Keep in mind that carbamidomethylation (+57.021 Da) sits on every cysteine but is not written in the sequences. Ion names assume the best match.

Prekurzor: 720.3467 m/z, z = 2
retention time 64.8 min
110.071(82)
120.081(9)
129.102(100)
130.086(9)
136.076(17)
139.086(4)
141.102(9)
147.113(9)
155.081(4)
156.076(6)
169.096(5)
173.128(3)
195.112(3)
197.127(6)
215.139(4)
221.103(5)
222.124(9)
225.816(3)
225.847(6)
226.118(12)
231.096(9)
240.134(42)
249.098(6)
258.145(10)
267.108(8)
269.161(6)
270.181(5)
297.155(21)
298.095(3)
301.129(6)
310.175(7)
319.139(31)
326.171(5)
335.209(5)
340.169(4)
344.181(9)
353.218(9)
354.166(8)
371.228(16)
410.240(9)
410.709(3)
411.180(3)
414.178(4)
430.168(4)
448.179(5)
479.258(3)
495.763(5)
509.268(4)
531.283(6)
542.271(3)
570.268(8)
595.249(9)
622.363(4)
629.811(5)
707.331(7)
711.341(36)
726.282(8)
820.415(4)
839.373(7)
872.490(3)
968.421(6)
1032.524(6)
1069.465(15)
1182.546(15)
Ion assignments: 110.071 (Imm-H), 120.081 (Imm-F), 136.076 (Imm-Y), 197.127 (int LT-H2O), 215.139 (int LT), 231.096 (int TE), 240.134 (b2-H2O), 249.098 (int EH-H2O), 258.145 (b2), 267.108 (int EH), 301.129 (y2-H2O), 319.139 (y2), 326.171 (int LTE-H2O), 344.181 (int LTE), 353.218 (b3-H2O), 371.228 (b3), 414.178 (int FEH), 430.168 (y3-H2O), 448.179 (y3), 595.249 (y4), 629.811 (b10^2), 711.341 (parent-H2O^2), 839.373 (y6), 968.421 (y7), 1069.465 (y8), 1182.546 (y9)
Putative peptide: EKLTELMFEHY 99%
Modified residues: none
Monoisotopic mass: 1438.6803 Da
Precursor mass error: -1.0 ppm
Bond coverage: 8 of 10
Source protein: Actin-like protein 6A (ACTL6A, O96019)
Protein positions: 134-144
Species: Homo sapiens
Neutral mass: 1438.679 Da
Order not shown by the fragments: E1-K2, L6-M7

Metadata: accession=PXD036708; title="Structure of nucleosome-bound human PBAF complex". Source organism: Homo sapiens. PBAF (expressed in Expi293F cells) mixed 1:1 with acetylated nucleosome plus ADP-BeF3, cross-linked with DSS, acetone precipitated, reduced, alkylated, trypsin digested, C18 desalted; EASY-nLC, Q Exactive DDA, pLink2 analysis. The sample: strain: Expi293F; material: purified recombinant PBAF complex bound to acetylated nucleosome; treatment: DSS cross-linking with ADP-BeF3. Proteins were subjected to digestion with trypsin. The instrument was Q Exactive, and the fragmentation method was HCD.